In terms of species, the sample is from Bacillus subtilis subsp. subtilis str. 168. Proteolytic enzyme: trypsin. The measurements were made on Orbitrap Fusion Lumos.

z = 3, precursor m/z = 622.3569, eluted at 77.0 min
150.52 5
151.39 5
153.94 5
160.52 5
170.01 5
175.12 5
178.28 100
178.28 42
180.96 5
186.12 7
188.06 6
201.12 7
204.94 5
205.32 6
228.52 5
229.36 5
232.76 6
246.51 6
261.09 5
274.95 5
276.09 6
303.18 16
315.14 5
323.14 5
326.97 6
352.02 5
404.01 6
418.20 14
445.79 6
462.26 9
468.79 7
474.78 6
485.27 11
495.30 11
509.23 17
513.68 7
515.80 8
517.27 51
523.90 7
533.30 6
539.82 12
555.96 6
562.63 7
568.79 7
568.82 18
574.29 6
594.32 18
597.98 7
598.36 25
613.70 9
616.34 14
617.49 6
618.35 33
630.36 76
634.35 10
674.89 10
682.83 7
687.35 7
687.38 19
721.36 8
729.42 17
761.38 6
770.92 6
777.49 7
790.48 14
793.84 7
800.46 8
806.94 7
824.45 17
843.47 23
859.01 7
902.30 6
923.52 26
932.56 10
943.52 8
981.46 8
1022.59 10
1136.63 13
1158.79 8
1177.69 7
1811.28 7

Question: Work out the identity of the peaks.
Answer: 175.12 -> y1 | 303.18 -> y2 | 418.20 -> y3 | 517.27 -> y4 | 630.36 -> y5 | 729.42 -> y6 | 843.47 -> y7 | 634.35 -> y11²⁺ | 485.27 -> b5 | 598.36 -> b6 | 824.45 -> b8 | 923.52 -> b9 | 462.26 -> b9²⁺ | 1022.59 -> b10 | 1136.63 -> b11 | 568.82 -> b11²⁺ | 618.35 -> b12²⁺ | 674.89 -> b13²⁺

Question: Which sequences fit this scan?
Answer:
* KAGDIIPEVVNVLVDQR, secure

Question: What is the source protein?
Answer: DNA ligase (ligA, O31498), residues 375 to 391.

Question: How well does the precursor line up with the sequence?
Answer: theoretical_mz=622.3545; error=+3.8 ppm.

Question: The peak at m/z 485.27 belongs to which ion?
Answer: The peak at m/z 485.27 belongs to b5, i.e. the first 5 residues (KAGDI), charge 1+.

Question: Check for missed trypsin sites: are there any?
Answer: Yes; the enzyme missed 1, after K1.